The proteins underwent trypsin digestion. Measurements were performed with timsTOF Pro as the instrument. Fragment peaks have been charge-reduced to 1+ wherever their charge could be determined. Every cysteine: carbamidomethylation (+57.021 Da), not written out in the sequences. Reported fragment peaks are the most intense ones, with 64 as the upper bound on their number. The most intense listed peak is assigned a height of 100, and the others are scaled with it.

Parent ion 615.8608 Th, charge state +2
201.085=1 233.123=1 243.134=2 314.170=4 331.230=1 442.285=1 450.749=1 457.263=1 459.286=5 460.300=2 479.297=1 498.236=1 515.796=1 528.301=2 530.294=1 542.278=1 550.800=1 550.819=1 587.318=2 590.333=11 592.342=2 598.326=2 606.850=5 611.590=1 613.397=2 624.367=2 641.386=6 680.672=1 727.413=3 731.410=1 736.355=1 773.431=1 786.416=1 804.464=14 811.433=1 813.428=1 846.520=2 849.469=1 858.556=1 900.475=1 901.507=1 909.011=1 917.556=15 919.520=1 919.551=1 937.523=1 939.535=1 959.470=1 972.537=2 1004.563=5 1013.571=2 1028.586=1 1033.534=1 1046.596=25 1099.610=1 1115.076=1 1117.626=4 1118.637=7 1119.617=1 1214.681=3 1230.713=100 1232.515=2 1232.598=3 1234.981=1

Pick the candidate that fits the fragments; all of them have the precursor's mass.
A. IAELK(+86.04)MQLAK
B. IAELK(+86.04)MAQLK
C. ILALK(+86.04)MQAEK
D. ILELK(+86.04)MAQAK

Choice A (IAELK(+86.04)MQLAK).

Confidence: fairly confident
Assigned peaks:
331.23 → y3
459.29 → y4
590.33 → y5
804.46 → y6
917.56 → y7
1046.60 → y8
1117.63 → y9
314.17 → b3
641.39 → b5
900.48 → b7
450.75 → b7++
1013.57 → b8
1028.59 → y8-H2O
1099.61 → y9-H2O
550.80 → y9-NH3++
624.37 → b5-NH3
606.85 → parent-H2O++
1230.71 → parent
457.26 → int ELK(+86.04)
528.30 → int AELK(+86.04)
587.32 → int LK(+86.04)MQ